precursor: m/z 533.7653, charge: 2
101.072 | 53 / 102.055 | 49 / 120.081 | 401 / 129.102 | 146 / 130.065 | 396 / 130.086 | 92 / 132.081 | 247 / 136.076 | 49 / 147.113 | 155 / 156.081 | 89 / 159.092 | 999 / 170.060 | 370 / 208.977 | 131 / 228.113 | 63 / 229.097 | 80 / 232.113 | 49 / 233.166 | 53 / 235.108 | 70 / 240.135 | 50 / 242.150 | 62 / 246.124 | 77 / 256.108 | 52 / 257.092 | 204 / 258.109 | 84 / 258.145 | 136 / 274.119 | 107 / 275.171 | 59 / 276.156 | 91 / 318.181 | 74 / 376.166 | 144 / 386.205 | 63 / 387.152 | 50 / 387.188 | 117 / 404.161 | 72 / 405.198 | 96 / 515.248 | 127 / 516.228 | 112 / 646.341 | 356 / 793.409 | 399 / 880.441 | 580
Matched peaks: y1 at 147.113; y2 at 276.156; y3 at 405.198; y5 at 646.341; y6 at 793.409; y7 at 880.441; b2 at 274.119; y1-18 at 129.102; y1-17 at 130.086; y2-18 at 258.145; y3-18 at 387.188; y4-18 at 515.248; y4-17 at 516.228; b2-18 at 256.108; a2 at 246.124; internal SF at 235.108; internal LQ at 242.150; internal QE at 258.109; internal QEQ(deam) at 387.152; immonium Q at 101.072; immonium E at 102.055; immonium F at 120.081; immonium W at 159.092
Sequence: WSFLQEQ(deam)K
Confidence: probable, 95%
Modifications: deamidation on Q7 | Formula: C50H71N11O15 | Precursor mass error: +2.8 ppm | Matched intensity: 67% | Backbone bonds with an ion: 6 of 7 | Organism: Homo sapiens | Observed mass: 1065.516 Da | Order not fixed by the main ion series: L4-Q5

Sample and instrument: Source organism: Homo sapiens. Experimental condition: material: stimulated saliva; extract: LysC and trypsin digest; method: nano-LC C18 reversed phase, Q Exactive HF, top12 DDA HCD. Cleavage enzyme: trypsin. Fragmentation type: HCD.